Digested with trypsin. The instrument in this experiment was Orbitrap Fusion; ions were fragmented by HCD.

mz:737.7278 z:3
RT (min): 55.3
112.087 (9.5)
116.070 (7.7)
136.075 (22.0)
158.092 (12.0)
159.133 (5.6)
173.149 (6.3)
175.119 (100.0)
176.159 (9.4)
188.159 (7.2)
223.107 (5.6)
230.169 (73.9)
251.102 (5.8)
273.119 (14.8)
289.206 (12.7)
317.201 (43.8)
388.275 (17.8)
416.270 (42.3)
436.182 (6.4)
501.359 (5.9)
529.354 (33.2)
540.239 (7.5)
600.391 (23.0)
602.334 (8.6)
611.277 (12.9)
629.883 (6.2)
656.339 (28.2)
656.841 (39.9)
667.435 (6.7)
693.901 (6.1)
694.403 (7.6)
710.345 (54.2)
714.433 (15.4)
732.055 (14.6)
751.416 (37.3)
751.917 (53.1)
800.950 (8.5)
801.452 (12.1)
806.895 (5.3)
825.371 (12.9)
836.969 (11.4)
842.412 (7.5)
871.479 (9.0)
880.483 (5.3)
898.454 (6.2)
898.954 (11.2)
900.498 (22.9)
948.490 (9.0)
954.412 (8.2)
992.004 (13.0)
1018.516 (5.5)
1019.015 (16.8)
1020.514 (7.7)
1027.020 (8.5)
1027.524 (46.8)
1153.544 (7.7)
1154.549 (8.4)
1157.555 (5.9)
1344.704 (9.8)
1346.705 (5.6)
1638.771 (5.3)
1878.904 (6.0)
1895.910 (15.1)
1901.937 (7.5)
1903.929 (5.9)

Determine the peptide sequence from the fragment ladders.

At charge 3+, a precursor m/z of 737.7278 gives a neutral mass of 2210.162 Da.

From the C-terminus, the y series, with water plus one proton (19.018) as its origin:
y1 175.119: +156.101 = R
y(n) 540.239: +365.120 = an unresolved gap
y(n) 611.277: +71.038 = A
y(n) 710.345: +99.068 = V
y(n) 825.371: +115.026 = D
y(n) 954.412: +129.041 = E
Between the last y ion and the whole peptide (MH+): 1256.76 = an unresolved gap

Reading the b ions from the N-terminus, with a proton (1.007) as the start:
b1 317.201: +316.194 = S with the terminal +229.16
b2 416.270: +99.069 = V
b3 529.354: +113.084 = L/I
b4 600.391: +71.037 = A
b5 714.433: +114.042 = N
b(n) 900.498: +186.065 = a gap (could be W, or A + D, or E + G, in either order)

From b 900.498, y 954.412 and the neutral mass: 357.27 = K(+229.16)

The steps fix [TMT6plex]-SVLAN<186.065>K[TMT6plex]EDVA<365.120>R, where a mass stands for residues that they leave open. Each L may be isoleucine.

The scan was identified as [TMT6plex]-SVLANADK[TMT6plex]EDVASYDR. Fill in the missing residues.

186.065 Da is AD, whose residues add up to 186.064.
365.120 Da is SYD, whose residues add up to 365.122.
Whole peptide: calculated 2210.158 Da, measured 2210.162.

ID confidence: 99%
Interpreted peaks: 112.09 R-NH3 immonium, 136.08 Y immonium, 158.09 y1-NH3, 175.12 y1, 223.11 SY-CO internal, 230.17 tag ion, 251.10 SY internal, 273.12 y2-NH3, 289.21 a1, 317.20 b1, 388.28 a2, 416.27 b2, 436.18 y3-NH3, 501.36 a3, 529.35 b3, 540.24 y4, 600.39 b4, 602.33 DK[TMT6plex]E internal, 611.28 y5, 656.34 y9(2+), 656.84 y9(2+) 13C, 693.90 b9(2+), 694.40 b9(2+) 13C, 710.35 y6, 714.43 b5, 732.06 parent-NH3(3+), 751.42 b10(2+), 751.92 b10(2+) 13C, 800.95 b11(2+), 801.45 b11(2+) 13C, 825.37 y7, 898.45 y14(2+), 898.95 y14(2+) 13C, 900.50 b7, 954.41 y8